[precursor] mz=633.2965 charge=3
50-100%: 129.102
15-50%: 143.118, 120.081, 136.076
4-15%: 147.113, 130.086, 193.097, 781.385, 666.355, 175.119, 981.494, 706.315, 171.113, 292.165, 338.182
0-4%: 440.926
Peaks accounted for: 129.102 b2^2 | 130.086 y1-NH3 | 147.113 y1
Candidate: KKELEWWESM[Oxidation]EEEK selected as M+1 [weak, 60%]
Measured neutral mass: 1896.868 Da (M+1 peak)

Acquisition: Peptides were produced with trypsin as the protease.